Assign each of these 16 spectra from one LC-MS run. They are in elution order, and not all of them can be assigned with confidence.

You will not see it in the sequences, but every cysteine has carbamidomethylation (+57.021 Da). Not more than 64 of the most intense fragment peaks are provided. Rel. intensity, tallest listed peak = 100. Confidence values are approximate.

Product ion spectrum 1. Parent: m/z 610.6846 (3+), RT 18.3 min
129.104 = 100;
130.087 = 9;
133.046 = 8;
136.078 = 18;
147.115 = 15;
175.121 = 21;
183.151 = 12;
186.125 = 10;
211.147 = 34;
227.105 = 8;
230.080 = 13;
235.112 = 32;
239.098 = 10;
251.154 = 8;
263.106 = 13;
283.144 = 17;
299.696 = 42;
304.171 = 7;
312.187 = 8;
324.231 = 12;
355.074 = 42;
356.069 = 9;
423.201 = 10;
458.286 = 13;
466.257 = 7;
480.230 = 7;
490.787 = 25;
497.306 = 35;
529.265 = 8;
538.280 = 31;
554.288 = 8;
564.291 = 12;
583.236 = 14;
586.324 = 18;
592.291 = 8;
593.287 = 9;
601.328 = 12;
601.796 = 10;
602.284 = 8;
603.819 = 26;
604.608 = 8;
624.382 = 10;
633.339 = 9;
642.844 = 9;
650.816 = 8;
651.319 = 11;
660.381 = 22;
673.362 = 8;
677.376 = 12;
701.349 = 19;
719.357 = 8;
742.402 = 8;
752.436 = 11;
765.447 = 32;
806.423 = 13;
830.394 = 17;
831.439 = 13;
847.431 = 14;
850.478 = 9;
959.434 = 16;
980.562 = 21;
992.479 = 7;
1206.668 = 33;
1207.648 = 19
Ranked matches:
  DGKPLLPEPEEKPKPR, probability 0.90
Organism: Homo sapiens; Measured neutral mass: 1829.032 Da
Fragment matches:
y1	175.12
b3-H2O	283.14
internal PLL	324.23
y8 2+	490.79
b6	624.38
y11 2+	660.38
y13 2+	765.45
b8	850.48
y8	980.56
y10	1206.67

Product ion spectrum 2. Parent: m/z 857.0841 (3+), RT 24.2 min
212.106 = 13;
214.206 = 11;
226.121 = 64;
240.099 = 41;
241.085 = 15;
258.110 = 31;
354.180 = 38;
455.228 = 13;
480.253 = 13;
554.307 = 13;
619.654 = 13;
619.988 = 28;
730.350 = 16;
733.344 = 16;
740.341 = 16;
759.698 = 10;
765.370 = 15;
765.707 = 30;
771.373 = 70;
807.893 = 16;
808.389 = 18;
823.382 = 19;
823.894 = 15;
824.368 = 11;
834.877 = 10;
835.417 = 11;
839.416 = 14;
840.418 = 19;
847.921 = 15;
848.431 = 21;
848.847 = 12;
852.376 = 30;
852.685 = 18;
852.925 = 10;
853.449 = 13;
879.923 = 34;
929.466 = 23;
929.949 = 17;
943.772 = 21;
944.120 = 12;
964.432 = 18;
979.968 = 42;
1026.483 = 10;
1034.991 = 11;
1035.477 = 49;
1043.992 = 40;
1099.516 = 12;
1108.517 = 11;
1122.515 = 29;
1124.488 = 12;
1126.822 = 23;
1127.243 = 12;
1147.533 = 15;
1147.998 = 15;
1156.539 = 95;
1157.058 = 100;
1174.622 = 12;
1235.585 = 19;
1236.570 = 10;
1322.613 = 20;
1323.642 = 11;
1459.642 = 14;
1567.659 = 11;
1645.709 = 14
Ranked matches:
  EQPQQTVIADHSLSASHMETTMK, probability 0.99
Organism: Homo sapiens; Measured neutral mass: 2568.230 Da
Fragment matches:
b2-H2O	240.10
b2-NH3	241.09
b2	258.11
internal QPQ	354.18
internal PQQT	455.23
y4	480.25
y13 2+	730.35
y6	740.34
y21 3+	771.37
y15 2+	823.38
y16 2+	879.92
y17 2+	929.47
y8	964.43
y18 2+	979.97
y19-H2O 2+	1034.99
y9	1035.48
y19 2+	1043.99
y20-NH3 2+	1099.52
y10	1122.52
y21-H2O 2+	1147.53
y21 2+	1156.54
y11	1235.59
y12	1322.61
y13	1459.64
y15	1645.71

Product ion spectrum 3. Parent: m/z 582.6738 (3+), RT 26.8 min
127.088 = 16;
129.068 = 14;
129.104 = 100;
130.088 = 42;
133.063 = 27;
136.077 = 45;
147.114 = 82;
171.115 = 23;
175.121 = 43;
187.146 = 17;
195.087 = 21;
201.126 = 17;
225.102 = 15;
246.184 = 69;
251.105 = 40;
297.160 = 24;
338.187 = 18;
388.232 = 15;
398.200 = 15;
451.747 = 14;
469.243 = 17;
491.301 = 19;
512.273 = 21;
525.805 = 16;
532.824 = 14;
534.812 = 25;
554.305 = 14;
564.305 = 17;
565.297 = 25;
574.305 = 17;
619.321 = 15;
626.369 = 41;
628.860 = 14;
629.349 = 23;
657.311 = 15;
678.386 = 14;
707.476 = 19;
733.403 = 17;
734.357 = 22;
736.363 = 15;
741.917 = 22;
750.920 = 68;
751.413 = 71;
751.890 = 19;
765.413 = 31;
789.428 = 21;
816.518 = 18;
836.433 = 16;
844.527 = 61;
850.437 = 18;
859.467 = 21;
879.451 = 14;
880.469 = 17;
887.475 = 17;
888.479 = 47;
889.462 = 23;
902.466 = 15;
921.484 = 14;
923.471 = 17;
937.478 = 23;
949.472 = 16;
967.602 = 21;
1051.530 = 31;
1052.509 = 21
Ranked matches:
  LGLRPGIHHSLFGDVK, probability 0.90
Organism: Homo sapiens; Measured neutral mass: 1745.000 Da
Fragment matches:
y1-H2O	129.10
y1-NH3	130.09
y1	147.11
b2	171.12
y2	246.18
internal HSL	338.19
y8 2+	451.75
b9 2+	491.30
b10-H2O 2+	525.81
b10 2+	534.81
y5	565.30
y6	678.39
b7	707.48
b14-H2O 2+	741.92
b14 2+	750.92
y7	765.41
b8	844.53
y8	902.47

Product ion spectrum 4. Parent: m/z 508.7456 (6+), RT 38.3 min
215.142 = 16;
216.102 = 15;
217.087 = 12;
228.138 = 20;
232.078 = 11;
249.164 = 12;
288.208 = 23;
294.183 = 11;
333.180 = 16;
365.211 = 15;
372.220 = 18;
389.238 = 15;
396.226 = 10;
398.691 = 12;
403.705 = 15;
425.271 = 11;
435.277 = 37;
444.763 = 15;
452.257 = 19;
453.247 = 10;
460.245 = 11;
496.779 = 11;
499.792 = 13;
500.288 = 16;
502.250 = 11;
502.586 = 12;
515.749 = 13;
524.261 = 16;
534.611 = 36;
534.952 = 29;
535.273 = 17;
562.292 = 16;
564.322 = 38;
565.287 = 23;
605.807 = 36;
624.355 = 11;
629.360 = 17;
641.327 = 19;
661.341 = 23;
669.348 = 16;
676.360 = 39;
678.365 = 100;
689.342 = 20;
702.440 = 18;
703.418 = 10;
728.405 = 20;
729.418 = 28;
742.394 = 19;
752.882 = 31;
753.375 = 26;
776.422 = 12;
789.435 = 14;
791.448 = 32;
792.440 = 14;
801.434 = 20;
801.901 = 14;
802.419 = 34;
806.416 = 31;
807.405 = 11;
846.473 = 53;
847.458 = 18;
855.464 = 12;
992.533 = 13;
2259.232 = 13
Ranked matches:
  GAPETLHSMFSQCPPDYHHIHTEISR, probability 0.60
Measured neutral mass: 3046.430 Da
Fragment matches:
y8 2+	496.78
y12 3+	502.25
y12 3+ iso1	502.59
y13 3+	534.61
y9 2+	565.29
y6	742.39
y12 2+	752.88
y7	855.46
y8	992.53

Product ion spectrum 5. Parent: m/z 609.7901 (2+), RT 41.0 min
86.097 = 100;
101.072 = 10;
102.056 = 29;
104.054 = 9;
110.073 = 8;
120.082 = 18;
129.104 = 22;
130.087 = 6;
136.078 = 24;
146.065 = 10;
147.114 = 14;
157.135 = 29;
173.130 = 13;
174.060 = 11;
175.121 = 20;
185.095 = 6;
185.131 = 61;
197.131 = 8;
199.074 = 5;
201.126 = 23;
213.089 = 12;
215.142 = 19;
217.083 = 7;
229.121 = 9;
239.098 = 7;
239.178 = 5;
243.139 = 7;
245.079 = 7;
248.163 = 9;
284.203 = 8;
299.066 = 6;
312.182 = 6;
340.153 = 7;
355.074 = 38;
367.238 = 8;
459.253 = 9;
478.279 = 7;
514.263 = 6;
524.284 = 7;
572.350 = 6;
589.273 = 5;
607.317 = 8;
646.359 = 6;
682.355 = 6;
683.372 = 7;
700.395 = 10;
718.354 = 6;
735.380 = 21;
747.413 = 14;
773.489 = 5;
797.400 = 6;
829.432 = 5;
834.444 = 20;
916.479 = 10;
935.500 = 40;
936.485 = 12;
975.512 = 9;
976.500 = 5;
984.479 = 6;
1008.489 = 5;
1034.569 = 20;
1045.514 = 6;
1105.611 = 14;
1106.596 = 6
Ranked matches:
  (ac)-MESEQLFHR, probability 0.99
Organism: Homo sapiens; Measured neutral mass: 1217.566 Da
Fragment matches:
Imm-L/I	86.10
Imm-Q	101.07
Imm-E	102.06
Imm-M	104.05
Imm-H	110.07
Imm-F	120.08
a1	146.07
b1	174.06
y1	175.12
y2	312.18
y3	459.25
y8-H2O 2+	514.26
y5-NH3	683.37
y5	700.40
y6	829.43
y7	916.48
y8	1045.51

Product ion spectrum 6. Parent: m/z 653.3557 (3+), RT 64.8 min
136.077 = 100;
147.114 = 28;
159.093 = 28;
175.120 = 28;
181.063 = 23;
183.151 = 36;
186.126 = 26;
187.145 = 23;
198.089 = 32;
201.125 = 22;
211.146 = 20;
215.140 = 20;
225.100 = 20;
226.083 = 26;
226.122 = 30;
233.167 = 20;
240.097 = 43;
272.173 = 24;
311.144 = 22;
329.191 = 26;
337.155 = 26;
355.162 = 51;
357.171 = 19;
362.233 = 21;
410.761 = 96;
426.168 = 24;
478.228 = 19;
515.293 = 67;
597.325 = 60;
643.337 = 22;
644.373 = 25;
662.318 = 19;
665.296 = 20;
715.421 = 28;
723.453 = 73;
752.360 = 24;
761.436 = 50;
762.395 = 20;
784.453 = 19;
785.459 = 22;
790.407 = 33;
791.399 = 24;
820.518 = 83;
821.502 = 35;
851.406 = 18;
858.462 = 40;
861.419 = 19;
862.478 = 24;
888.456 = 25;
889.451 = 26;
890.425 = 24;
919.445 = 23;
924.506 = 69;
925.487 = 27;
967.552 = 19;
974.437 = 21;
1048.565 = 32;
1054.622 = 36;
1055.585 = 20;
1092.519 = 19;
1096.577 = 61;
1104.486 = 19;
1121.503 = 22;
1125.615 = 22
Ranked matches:
  QNPQIDHASFPPQLLPR, probability 0.90
Organism: Homo sapiens; Measured neutral mass: 1957.045 Da
Fragment matches:
y1	175.12
b2-H2O	225.10
b2-NH3	226.08
y2	272.17
y6 2+	362.23
y7 2+	410.76
y6	723.45
y7	820.52
y15 2+	858.46
b9-NH3	974.44
y9	1054.62
b10-NH3	1121.50

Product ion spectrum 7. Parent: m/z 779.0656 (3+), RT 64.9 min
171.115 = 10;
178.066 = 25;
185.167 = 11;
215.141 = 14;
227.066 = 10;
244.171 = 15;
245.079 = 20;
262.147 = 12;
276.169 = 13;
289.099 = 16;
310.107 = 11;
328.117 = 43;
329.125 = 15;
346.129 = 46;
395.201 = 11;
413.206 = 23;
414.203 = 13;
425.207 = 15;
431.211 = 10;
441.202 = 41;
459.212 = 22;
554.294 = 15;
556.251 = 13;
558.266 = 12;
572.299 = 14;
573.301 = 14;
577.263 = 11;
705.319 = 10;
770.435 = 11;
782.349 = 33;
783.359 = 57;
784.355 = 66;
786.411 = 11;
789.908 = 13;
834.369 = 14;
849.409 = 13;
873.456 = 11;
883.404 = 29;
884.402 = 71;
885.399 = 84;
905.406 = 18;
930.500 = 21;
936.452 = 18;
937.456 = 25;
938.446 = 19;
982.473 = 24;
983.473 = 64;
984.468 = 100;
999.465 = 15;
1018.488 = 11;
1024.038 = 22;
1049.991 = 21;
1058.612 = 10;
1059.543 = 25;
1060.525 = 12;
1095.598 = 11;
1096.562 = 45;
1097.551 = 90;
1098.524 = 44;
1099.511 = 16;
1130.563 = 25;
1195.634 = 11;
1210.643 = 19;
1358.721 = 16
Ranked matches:
  CQSFNQLVYHQNEIVQSLK, probability 0.60
Measured neutral mass: 2334.175 Da
Fragment matches:
b2	289.10
y17 2+	1024.04
y10	1195.63
y11	1358.72

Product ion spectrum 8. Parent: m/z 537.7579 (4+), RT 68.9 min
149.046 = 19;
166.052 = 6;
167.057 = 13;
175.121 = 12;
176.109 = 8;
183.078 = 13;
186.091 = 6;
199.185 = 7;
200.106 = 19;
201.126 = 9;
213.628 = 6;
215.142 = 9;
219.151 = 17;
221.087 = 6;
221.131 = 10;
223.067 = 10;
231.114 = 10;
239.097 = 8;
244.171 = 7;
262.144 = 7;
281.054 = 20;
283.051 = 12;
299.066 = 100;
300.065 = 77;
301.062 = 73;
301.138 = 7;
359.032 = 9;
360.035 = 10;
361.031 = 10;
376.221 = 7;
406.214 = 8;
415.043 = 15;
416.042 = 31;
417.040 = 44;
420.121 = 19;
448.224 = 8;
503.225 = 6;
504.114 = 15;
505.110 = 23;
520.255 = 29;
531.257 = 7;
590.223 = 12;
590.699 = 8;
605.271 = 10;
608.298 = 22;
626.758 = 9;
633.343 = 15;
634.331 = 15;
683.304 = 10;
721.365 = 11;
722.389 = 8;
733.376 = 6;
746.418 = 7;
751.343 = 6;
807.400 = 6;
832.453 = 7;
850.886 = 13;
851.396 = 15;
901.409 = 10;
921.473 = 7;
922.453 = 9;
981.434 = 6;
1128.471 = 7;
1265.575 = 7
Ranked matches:
  AQFTAQVHHFMELCWDK, probability 0.90
Organism: Homo sapiens; Measured neutral mass: 2147.002 Da
Fragment matches:
b2-NH3	183.08
b2	200.11
y2	262.14
b4	448.22
y11 2+	751.34
b14 2+	850.89
y14 2+	901.41
y7	981.43
y8	1128.47
y9	1265.58

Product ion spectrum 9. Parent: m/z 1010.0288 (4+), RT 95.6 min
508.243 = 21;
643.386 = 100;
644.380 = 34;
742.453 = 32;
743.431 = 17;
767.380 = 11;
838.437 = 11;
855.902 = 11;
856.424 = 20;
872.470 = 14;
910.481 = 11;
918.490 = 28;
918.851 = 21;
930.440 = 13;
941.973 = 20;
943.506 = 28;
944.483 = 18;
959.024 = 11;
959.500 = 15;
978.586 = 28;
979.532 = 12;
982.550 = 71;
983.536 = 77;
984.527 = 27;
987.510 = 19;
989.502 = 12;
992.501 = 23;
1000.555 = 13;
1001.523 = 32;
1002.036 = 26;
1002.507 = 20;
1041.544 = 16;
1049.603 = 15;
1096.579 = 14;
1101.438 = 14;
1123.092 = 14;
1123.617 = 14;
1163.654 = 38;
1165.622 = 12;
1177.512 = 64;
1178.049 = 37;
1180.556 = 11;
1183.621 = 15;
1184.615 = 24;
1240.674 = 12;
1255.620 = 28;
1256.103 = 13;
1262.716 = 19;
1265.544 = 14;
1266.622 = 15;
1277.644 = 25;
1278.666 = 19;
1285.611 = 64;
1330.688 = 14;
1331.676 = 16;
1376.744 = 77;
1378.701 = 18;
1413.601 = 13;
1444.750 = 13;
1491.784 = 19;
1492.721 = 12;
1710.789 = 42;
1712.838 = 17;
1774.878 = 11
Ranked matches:
  LCPHPLLRPPPSAAPQAILCHPSLQPEEYMAYVQR, probability 0.60
Measured neutral mass: 4036.086 Da
Fragment matches:
b4	508.24
y6	767.38
y14 2+	855.90
y7	930.44
b18 2+	959.02
b10-H2O	1163.65
y10	1285.61
b25 2+	1376.74
y14	1710.79

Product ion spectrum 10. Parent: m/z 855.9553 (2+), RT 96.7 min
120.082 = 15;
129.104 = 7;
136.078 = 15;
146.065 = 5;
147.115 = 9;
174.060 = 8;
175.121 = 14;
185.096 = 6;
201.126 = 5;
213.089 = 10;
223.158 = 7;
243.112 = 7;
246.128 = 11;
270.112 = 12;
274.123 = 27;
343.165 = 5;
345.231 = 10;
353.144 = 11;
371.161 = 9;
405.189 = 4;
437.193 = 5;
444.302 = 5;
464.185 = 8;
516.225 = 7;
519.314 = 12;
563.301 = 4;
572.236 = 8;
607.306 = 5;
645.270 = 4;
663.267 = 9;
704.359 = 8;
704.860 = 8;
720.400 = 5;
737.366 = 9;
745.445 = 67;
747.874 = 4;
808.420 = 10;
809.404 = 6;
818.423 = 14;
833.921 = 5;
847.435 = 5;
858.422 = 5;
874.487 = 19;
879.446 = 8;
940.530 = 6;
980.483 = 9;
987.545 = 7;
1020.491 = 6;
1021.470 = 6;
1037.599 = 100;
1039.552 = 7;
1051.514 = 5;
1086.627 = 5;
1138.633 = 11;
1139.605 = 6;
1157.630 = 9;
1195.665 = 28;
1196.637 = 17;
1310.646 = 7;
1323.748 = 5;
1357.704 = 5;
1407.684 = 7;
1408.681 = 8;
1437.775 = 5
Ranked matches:
  SWNQGTPPLELLAER, probability 0.99
Organism: Homo sapiens; Measured neutral mass: 1709.896 Da
Fragment matches:
y1	175.12
a2	246.13
b2	274.12
b4	516.23
precursor-NH3 2+	847.44
y8	940.53
y9	1037.60
y10	1138.63
y11	1195.67
y12	1323.75
y13	1437.78

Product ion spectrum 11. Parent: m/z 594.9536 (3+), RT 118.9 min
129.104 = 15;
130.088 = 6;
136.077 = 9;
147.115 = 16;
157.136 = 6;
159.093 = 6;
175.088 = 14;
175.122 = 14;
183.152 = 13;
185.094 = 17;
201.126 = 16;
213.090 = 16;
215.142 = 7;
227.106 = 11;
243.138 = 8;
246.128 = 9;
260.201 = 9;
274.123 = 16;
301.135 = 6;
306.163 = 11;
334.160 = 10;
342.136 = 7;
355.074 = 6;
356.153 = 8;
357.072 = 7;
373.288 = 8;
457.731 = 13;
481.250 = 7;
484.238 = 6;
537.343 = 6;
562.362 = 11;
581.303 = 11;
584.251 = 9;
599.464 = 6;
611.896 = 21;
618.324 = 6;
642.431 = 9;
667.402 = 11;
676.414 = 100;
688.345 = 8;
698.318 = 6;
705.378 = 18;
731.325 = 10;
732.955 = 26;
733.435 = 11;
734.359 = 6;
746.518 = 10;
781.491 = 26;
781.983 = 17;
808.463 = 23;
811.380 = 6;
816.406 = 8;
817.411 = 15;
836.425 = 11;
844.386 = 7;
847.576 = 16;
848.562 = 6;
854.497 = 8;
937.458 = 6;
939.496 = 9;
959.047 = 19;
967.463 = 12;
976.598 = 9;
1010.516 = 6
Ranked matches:
  DTSGAAALEMMSQAMIR, probability 0.90
Organism: Homo sapiens; Measured neutral mass: 1781.839 Da
Fragment matches:
y1	175.12
y8 2+	484.24
y6	705.38
y7	836.43
y8	967.46

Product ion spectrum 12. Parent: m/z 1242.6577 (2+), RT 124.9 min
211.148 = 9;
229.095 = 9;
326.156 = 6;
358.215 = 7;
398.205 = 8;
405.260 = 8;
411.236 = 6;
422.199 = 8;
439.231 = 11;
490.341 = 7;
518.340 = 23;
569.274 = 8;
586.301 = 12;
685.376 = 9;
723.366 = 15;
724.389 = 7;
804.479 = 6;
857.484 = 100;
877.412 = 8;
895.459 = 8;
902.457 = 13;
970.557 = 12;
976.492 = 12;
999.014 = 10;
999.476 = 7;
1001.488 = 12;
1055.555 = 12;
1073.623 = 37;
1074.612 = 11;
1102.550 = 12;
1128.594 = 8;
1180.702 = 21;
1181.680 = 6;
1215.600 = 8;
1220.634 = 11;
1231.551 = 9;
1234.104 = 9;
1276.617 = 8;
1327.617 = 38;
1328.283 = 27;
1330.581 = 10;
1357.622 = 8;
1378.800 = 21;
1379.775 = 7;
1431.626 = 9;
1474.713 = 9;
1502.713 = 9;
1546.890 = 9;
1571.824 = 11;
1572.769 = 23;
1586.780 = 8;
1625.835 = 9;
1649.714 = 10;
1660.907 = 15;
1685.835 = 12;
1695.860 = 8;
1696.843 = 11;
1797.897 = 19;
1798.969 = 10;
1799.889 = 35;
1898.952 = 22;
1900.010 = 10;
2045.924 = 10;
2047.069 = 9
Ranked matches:
  NNPLFVNLNNELTVEEQVEIR, probability 0.90
Organism: Homo sapiens; Measured neutral mass: 2483.301 Da
Fragment matches:
b2	229.10
internal PLF	358.22
a4	411.24
b4-NH3	422.20
b4	439.23
b5-NH3	569.27
b5	586.30
b6	685.38
b8-NH3	895.46
y7	902.46
y19 2+	1128.59
precursor-NH3 2+	1234.10
y13	1572.77
y15	1799.89
y16	1898.95

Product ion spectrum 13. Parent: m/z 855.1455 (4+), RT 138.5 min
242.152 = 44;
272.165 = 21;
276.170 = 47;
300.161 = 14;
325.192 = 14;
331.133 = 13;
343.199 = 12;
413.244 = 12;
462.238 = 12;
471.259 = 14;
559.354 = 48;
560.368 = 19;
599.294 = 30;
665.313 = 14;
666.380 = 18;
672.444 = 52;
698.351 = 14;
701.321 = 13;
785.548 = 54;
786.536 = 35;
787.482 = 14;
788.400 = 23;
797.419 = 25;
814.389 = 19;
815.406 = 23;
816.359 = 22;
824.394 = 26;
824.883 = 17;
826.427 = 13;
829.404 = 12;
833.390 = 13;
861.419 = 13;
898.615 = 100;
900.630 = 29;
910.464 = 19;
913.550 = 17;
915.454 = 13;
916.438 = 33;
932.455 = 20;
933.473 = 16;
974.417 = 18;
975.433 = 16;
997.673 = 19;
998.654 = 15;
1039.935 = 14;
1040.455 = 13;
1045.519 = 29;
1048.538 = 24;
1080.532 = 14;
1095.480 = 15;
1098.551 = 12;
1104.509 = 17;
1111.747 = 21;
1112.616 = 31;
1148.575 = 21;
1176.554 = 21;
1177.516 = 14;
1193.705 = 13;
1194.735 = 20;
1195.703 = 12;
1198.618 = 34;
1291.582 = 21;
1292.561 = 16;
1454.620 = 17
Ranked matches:
  LQIDPVMAETLQMSQDYYDMESMVHADTR, probability 0.90
Organism: Homo sapiens; Measured neutral mass: 3416.553 Da
Fragment matches:
b2	242.15
y2	276.17
internal TLQ-H2O	325.19
internal TLQ	343.20
y4	462.24
y5	599.29
b6	666.38
y6	698.35
b7	797.42
y7	829.40
y8	916.44
y16 2+	974.42
y17 2+	1039.94
b10-H2O	1080.53
b10	1098.55
y12	1454.62

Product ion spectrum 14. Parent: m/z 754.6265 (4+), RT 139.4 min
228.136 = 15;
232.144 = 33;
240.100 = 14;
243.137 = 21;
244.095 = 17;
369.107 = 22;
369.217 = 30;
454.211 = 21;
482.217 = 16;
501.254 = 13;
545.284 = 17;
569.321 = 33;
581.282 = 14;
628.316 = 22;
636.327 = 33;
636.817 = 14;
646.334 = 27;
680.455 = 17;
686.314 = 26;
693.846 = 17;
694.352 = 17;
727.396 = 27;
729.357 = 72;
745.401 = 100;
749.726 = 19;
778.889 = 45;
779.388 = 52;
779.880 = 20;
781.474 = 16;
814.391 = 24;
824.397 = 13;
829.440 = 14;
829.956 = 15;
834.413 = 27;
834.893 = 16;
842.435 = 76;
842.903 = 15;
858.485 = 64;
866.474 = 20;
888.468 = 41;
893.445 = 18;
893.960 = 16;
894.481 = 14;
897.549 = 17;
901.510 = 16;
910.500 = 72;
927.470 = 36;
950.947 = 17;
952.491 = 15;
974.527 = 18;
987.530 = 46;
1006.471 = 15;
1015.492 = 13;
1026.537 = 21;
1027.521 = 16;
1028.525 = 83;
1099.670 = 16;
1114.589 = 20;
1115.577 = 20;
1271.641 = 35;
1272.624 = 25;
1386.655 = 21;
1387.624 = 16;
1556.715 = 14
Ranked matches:
  KGDIMTVLEQDTQGLDGWWLCSLHGR, probability 0.99
Organism: Homo sapiens; Measured neutral mass: 3014.477 Da
Fragment matches:
y2	232.14
internal LE	243.14
internal QD	244.10
b5	545.28
y5	569.32
b6-H2O	628.32
y10 2+	636.33
b6	646.33
b7-H2O	727.40
y6	729.36
b7	745.40
y13 2+	778.89
y13 2+ iso1	779.39
y21 3+	824.40
y14-NH3 2+	834.41
y7	842.44
y14 2+	842.90
b8	858.49
y15 2+	893.45
y16 2+	950.95
b9	987.53
y17-NH3 2+	1006.47
y8	1028.53
b10	1115.58
y10	1271.64
y11	1386.66

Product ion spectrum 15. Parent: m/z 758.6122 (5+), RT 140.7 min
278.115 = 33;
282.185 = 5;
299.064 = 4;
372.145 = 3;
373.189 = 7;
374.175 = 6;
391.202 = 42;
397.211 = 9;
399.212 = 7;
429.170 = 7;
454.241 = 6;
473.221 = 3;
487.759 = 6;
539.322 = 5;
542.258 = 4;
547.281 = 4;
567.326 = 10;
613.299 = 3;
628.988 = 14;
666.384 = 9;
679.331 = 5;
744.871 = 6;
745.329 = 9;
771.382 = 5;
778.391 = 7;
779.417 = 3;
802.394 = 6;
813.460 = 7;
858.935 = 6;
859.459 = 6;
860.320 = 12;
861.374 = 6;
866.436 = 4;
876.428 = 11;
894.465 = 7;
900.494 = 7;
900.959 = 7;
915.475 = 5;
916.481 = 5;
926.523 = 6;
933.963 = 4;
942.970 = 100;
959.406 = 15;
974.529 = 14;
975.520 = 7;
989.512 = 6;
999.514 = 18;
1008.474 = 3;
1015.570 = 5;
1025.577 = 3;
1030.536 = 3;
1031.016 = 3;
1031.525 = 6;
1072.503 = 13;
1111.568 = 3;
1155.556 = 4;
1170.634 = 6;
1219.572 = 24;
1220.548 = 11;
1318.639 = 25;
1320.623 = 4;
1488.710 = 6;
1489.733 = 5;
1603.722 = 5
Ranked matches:
  AMQAAGQIPATALLPTMTPDGLAVTPTPVPVVGSQMTR, probability 0.60
Measured neutral mass: 3788.025 Da
Fragment matches:
b5	473.22
y9 2+	487.76
y6	679.33
b8	771.38
y7	778.39
y8-H2O	859.46
b12	1111.57
y11	1170.63

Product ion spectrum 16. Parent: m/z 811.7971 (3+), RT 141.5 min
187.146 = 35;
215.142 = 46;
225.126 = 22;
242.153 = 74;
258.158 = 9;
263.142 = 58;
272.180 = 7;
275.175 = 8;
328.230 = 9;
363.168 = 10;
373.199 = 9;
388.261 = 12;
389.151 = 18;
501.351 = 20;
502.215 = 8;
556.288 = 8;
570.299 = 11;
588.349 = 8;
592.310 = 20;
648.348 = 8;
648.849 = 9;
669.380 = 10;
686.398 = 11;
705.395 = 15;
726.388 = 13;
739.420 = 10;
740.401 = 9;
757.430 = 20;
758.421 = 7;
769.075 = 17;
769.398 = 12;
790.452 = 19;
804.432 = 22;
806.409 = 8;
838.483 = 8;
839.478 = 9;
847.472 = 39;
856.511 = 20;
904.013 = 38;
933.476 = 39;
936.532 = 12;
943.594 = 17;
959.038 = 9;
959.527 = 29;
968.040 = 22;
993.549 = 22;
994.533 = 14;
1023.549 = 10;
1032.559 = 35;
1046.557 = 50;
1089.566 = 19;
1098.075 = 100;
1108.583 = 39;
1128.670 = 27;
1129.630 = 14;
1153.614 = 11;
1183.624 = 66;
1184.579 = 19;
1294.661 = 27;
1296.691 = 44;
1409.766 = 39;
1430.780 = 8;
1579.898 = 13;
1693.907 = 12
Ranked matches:
  QYAPLLAVFSSQGQSELILLQK, probability 0.90
Organism: Homo sapiens; Measured neutral mass: 2432.369 Da
Fragment matches:
y2	275.18
b3	363.17
y3	388.26
y4	501.35
b5-NH3	556.29
b6-NH3	669.38
b6	686.40
b7-H2O	739.42
b7-NH3	740.40
b7	757.43
b8-H2O	838.48
b8-NH3	839.48
b8	856.51
y8	943.59
y10	1128.67
y13	1430.78

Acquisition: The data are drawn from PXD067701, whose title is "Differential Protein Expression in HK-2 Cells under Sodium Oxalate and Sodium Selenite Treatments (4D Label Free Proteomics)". The sample was taken from Homo sapiens. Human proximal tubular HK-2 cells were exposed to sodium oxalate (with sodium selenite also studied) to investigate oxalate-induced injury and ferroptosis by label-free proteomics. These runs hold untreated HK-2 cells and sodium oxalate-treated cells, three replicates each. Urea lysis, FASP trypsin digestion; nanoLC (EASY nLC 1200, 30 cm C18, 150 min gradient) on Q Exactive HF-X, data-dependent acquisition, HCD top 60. Experimental condition: strain: HK-2; material: cells. Proteolysis: trypsin. Peptide fragmentation: HCD.